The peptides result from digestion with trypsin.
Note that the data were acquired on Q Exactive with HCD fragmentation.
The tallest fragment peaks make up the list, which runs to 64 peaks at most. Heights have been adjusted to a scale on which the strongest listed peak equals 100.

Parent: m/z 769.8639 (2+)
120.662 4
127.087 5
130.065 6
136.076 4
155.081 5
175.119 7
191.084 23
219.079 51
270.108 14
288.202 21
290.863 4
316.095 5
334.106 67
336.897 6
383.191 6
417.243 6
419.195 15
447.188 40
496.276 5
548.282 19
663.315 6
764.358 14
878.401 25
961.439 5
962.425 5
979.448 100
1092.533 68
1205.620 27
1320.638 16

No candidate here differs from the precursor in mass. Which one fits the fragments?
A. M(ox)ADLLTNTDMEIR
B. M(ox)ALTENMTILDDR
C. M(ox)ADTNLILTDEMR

A

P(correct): 0.99
Marked peaks: 155.081 [b2-CH4SO], 175.119 [y1], 191.084 [a2], 219.079 [b2], 270.108 [b3-CH4SO], 288.202 [y2], 316.095 [b3-H2O], 334.106 [b3], 383.191 [b4-CH4SO], 417.243 [y3], 419.195 [a4], 447.188 [b4], 496.276 [b5-CH4SO], 548.282 [y4], 663.315 [y5], 764.358 [y6], 878.401 [y7], 961.439 [y8-H2O], 962.425 [y8-NH3], 979.448 [y8], 1092.533 [y9], 1205.620 [y10], 1320.638 [y11]